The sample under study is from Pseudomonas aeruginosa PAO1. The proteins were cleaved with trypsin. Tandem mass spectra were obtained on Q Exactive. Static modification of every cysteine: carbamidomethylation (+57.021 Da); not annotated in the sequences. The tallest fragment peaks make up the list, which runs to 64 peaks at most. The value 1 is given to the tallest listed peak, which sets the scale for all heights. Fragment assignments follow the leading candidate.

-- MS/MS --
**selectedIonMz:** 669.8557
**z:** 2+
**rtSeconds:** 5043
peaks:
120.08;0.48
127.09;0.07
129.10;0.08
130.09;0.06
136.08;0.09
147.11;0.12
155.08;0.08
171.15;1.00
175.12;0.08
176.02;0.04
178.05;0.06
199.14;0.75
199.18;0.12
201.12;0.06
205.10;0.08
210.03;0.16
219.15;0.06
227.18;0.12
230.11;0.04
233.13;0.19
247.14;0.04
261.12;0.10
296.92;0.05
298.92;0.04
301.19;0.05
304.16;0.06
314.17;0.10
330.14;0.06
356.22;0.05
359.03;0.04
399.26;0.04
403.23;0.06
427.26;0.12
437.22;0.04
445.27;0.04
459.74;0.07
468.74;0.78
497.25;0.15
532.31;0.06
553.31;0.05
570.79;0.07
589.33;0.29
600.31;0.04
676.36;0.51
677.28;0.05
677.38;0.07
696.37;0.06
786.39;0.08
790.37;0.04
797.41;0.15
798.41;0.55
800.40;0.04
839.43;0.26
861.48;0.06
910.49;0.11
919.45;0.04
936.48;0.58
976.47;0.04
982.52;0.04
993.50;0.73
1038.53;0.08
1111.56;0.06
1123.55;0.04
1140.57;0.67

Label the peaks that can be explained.
147.11 y1 | 445.27 y4 | 532.31 y5 | 589.33 y6 | 676.36 y7 | 839.43 y8 | 936.48 y9 | 468.74 y9++ | 993.50 y10 | 497.25 y10++ | 1140.57 y11 | 570.79 y11++ | 199.14 b2 | 403.23 b4 | 129.10 y1-H2O | 130.09 y1-NH3 | 919.45 y9-NH3 | 459.74 y9-H2O++ | 976.47 y10-NH3 | 1123.55 y11-NH3 | 171.15 a2 | 127.09 internal GP-CO | 155.08 internal GP | 205.10 internal FG | 219.15 internal VF-CO | 233.13 internal PY-CO | 247.14 internal VF | 261.12 internal PY | 304.16 internal VFG | 330.14 internal GSNA | 120.08 immonium F | 136.08 immonium Y

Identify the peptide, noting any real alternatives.
VVFGPYSGSNAIK - 99%
Likely interfering peptide: LLEALPTPAAGER, 2+, precursor 669.38. Ions: 175.12 y1 | 227.18 b2 | 356.22 b3 | 427.26 b4 | 600.31 y6 | 798.41 y8